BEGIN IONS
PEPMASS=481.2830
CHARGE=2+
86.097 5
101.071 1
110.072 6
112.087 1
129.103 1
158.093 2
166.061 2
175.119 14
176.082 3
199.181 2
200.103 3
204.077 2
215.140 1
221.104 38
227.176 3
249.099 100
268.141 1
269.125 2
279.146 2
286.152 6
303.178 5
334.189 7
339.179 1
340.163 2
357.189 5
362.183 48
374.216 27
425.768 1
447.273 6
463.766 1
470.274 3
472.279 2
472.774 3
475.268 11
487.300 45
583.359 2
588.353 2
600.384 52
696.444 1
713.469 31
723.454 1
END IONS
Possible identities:
- [Glu->pyro-Glu]-EHLLLAQR	very high
Chemical formula: C43H72N14O11
Explained intensity: 95%
Bond coverage: 7 of 7
Order not shown by the fragments: none
Fragment assignments: 86.097 [imm L/I]; 101.071 [imm Q]; 110.072 [imm H]; 112.087 [imm R-NH3]; 158.093 [y1-NH3]; 175.119 [y1]; 199.181 [int(LL-CO)]; 200.103 [int(AQ)]; 221.104 [a2]; 227.176 [int(LL)]; 249.099 [b2]; 286.152 [y2-NH3]; 303.178 [y2]; 334.189 [a3]; 357.189 [y3-NH3]; 362.183 [b3]; 374.216 [y3]; 425.768 [y7^2+]; 447.273 [a4]; 470.274 [y4-NH3]; 472.279 [precursor-H2O^2+]; 472.774 [precursor-NH3^2+]; 475.268 [b4]; 487.300 [y4]; 583.359 [y5-NH3]; 588.353 [b5]; 600.384 [y5]; 696.444 [y6-NH3]; 713.469 [y6]

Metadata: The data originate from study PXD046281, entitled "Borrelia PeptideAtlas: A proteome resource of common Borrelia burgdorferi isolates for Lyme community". This one is from Borreliella burgdorferi. Experimental condition: run type: fraction series; strain: B31-5A4; extract: total proteome, high pH reversed-phase fractionation; fraction: fraction 3.